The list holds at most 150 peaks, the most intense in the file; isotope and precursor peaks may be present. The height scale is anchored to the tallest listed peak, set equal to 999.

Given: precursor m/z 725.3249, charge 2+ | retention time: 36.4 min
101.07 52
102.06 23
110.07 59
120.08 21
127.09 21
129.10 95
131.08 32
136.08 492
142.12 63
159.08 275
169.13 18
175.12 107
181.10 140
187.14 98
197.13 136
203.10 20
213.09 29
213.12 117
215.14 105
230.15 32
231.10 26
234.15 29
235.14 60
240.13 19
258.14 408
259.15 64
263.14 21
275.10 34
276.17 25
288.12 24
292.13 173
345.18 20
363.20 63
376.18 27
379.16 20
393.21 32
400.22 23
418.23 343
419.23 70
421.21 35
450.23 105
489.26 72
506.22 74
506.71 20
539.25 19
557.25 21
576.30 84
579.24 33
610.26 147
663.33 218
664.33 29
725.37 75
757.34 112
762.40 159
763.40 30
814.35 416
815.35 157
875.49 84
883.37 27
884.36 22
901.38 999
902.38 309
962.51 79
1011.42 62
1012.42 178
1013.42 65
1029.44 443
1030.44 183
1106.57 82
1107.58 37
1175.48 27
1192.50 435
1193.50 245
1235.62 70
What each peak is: 175.12 y1, 276.17 y2, 363.20 y3, 450.23 y4, 610.26 y5, 814.35 y7, 901.38 y8, 1029.44 y9, 1192.50 y10, 159.08 b2, 258.14 b3, 421.21 b4, 883.37 y8-H2O, 884.36 y8-NH3, 1011.42 y9-H2O, 1012.42 y9-NH3, 506.22 y9-H2O(2+), 506.71 y9-NH3(2+), 1175.48 y10-NH3, 240.13 b3-H2O, 131.08 a2, 230.15 a3, 393.21 a4, 235.14 VY-CO internal, 263.14 VY internal, 292.13 YQ internal, 379.16 YQS internal, 101.07 immonium Q, 120.08 immonium F, 136.08 immonium Y, 259.15 b3+i, 815.35 y7+i, 902.38 y8+i, 1013.42 y9-NH3+i, 1193.50 y10+i
Assignment: TGVYQSGFC(+57.02)SSTR
Confidence in the match: high, 99%
Elemental formula: C60H92N18O22S
Precursor error: -0.1 ppm
Intensity explained: 66%
From protein: Cathepsin L (DPMN_031293, A0A9D4RHW8)
Protein positions: 293-305
Precursor neutral mass: 1448.635 Da
Order not fixed by the main ion series: T1-G2, G7-F8

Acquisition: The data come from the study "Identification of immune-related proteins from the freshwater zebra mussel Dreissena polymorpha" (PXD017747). This sample is of Dreissena polymorpha origin. Peptides were generated by digestion with trypsin. Instrument = Q Exactive HF.